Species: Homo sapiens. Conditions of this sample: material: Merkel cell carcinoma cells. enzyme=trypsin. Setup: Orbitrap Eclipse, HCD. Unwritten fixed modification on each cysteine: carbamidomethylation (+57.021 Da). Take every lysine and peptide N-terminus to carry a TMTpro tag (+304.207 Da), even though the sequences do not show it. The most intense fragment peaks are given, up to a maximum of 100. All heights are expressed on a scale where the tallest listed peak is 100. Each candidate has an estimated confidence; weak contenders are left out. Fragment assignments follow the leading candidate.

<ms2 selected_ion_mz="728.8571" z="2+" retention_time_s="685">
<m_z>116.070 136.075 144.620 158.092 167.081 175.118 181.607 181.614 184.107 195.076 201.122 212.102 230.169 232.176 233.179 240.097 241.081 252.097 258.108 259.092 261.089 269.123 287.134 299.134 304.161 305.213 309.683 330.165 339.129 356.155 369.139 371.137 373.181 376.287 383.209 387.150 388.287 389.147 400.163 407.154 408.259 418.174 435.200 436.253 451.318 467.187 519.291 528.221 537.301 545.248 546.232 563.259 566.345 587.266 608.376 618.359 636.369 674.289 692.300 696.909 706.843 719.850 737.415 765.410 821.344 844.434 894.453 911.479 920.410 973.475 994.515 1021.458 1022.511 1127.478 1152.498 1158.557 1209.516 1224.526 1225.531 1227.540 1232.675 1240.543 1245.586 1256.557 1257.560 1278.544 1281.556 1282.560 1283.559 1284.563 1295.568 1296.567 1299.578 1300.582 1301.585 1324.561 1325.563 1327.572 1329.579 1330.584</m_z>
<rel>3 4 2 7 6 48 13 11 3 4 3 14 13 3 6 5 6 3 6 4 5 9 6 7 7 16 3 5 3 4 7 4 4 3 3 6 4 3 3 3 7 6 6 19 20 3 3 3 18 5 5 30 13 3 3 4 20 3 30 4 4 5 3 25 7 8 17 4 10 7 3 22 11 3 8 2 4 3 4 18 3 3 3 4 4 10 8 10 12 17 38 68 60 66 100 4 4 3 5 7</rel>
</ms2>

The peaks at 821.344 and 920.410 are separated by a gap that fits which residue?
The two peaks differ by 99.066; this matches valine (V), residue mass 99.068.

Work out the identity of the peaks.
175.118: y1 | 304.161: y2 | 435.200: y3 | 563.259: y4 | 692.300: y5 | 821.344: y6 | 920.410: y7 | 1021.458: y8 | 436.253: b1 | 537.301: b2 | 636.369: b3 | 765.410: b4 | 894.453: b5 | 1022.511: b6 | 158.092: y1-NH3 | 287.134: y2-NH3 | 418.174: y3-NH3 | 545.248: y4-H2O | 546.232: y4-NH3 | 674.289: y5-H2O | 519.291: b2-H2O | 618.359: b3-H2O | 408.259: a1 | 608.376: a3 | 737.415: a4 | 994.515: a6 | 719.850: precursor-H2O^2 | 330.165: int TVE | 369.139: int EEQ-H2O | 371.137: int EQM-H2O | 387.150: int EEQ | 389.147: int EQM | 305.213: intact tag

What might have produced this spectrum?
1. MTVEEQMER | confident

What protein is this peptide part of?
Pleckstrin homology domain-containing family A member 5 (PLEKHA5, Q9HAU0), residues 900 to 908.